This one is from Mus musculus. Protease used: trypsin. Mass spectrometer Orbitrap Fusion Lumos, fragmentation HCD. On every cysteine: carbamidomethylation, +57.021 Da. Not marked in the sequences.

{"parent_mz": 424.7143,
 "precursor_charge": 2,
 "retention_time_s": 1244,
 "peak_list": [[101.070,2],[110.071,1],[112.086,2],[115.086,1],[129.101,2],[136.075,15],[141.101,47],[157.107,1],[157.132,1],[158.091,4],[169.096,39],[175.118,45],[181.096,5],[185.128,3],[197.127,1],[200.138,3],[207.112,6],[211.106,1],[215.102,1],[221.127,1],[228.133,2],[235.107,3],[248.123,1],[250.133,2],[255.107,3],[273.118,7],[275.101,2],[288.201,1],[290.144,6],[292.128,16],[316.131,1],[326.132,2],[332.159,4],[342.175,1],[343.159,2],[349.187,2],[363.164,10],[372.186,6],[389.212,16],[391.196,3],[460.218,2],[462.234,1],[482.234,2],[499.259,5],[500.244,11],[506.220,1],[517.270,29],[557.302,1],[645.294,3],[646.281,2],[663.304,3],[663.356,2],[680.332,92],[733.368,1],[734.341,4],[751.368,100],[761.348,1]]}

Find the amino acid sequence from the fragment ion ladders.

At charge 2+, a precursor m/z of 424.7143 gives a neutral mass of 847.414 Da.

With water plus a proton (19.018) as the starting point, the y ladder from the C-terminus reads:
y1 175.118: +156.100 = R
y2 290.144: +115.026 = D
y3 389.212: +99.068 = V
y4 517.270: +128.058 = Q
y5 680.332: +163.062 = Y
y6 751.368: +71.036 = A
What remains between the final y ion and the whole peptide (MH+)? 97.05 = P

b series, reading in from the N-terminus, initial value a proton (1.007):
b2 169.096: +168.089 = possibly A + P
b3 332.159: +163.063 = Y
b4 460.218: +128.059 = Q
Delta mass, final b ion to full peptide (MH+ minus water): 370.19 = a stretch of undetermined residues

Sequence matched: PAYQVDR (theoretical mass 847.419 Da).

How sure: 0.99
Annotation: [(101.07, "imm(Q)"), (112.09, "imm(R-NH3)"), (136.08, "imm(Y)"), (141.10, "a2"), (157.11, "y1-H2O"), (158.09, "y1-NH3"), (169.10, "b2"), (175.12, "y1"), (200.14, "int(QV-CO)"), (207.11, "int(AY-CO)"), (215.10, "int(VD)"), (228.13, "int(QV)"), (235.11, "int(AY)"), (250.13, "y4-H2O²⁺"), (273.12, "y2-NH3"), (290.14, "y2"), (292.13, "int(YQ)"), (332.16, "b3"), (343.16, "int(QVD)"), (363.16, "int(AYQ)"), (372.19, "y3-NH3"), (389.21, "y3"), (391.20, "int(YQV)"), (460.22, "b4"), (462.23, "int(AYQV)"), (499.26, "y4-H2O"), (500.24, "y4-NH3"), (506.22, "int(YQVD)"), (517.27, "y4"), (663.30, "y5-NH3"), (680.33, "y5"), (734.34, "y6-NH3"), (751.37, "y6")]